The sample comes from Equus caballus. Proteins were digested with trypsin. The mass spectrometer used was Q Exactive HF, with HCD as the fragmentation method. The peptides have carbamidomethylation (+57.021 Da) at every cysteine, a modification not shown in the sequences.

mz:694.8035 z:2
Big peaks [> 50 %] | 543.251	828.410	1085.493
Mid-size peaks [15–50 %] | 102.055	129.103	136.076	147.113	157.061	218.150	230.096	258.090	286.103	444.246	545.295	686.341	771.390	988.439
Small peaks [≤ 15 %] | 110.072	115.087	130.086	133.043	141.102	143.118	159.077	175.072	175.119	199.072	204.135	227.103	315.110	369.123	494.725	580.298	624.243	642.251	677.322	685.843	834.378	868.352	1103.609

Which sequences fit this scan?
- SSEPCGPETPEAK | high

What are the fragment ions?
147.113 is y1 +K | 218.150 is y2 +A | 444.246 is y4 +PE | 545.295 is y5 +T | 771.390 is y7 +PE | 828.410 is y8 +G | 988.439 is y9 +C | 494.725 is y9 2+ | 1085.493 is y10 +P | 543.251 is y10 2+ | 175.072 is b2 +SS | 129.103 is y1-H2O | 130.086 is y1-NH3 | 157.061 is b2-H2O | 286.103 is b3-H2O | 227.103 is internal-EP | 230.096 is internal-PC-CO | 258.090 is internal-PC | 315.110 is internal-PCG | 102.055 is imm. E | 133.043 is imm. C(cam)